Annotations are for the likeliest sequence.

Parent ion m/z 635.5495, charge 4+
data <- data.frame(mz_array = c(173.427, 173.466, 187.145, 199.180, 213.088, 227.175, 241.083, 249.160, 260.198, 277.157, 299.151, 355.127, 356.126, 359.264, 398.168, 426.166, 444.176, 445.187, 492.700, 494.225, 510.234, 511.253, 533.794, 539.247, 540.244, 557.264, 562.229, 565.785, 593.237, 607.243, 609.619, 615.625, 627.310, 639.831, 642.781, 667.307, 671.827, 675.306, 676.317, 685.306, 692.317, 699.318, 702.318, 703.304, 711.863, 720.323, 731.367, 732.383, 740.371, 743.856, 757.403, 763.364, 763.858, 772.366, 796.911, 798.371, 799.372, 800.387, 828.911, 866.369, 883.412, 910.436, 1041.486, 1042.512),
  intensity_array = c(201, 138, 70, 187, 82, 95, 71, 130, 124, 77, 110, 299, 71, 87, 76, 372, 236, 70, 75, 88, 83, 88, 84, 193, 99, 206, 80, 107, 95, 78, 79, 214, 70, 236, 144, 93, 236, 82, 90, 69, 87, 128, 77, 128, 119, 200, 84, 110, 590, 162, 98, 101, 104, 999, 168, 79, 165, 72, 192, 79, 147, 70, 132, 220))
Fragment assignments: 260.20 = y(2) +LK, 359.26 = y(3) +V, 565.79 = y(9)^2, 671.83 = y(11)^2 +PD, 743.86 = y(13)^2 +GS, 772.37 = y(14)^2 +G, 828.91 = y(15)^2 +L, 910.44 = y(16)^2 +Y, 444.18 = b(4), 557.26 = b(5) +I, 720.32 = b(6) +Y, 798.37 = b(21)^3, 639.83 = y(11)-64^2, 740.37 = y(14)-64^2, 763.36 = y(14)-18^2, 763.86 = y(14)-17^2, 796.91 = y(15)-64^2, 241.08 = b(2)-18, 355.13 = b(3)-18, 426.17 = b(4)-18, 539.25 = b(5)-18, 702.32 = b(6)-18, 703.30 = b(6)-17, 866.37 = b(7)-17, 213.09 = internal-PD, 249.16 = internal-IY-28, 277.16 = internal-IY
Interpretation: EENAIYYLGGSPDSEHM[Oxidation]RDVLK, probability 99%
Molecular formula: C109H167N29O39S | Monoisotopic mass: 2538.1697 Da | Mass error: -0.3 ppm | Explained intensity: 58% | Backbone bonds with an ion: 11 of 21 | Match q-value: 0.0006 | Source protein: Cyclically-permuted mutarotase family protein (HMPREF0397_0509, D5RBC4) | Protein positions: 120-141 | Protein's organism: Fusobacterium nucleatum | Measured neutral mass: 2538.169 Da | Order taken from the database: E1-A4, G10-S11, P12-D13, S14-D19

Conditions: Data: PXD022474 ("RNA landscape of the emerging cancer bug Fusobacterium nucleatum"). This sample is of Fusobacterium nucleatum subsp. nucleatum ATCC 23726 origin. Conditions of this sample: strain: ATCC 23726. Proteolysis was carried out with trypsin. Spectra from Orbitrap Fusion, fragmentation method HCD.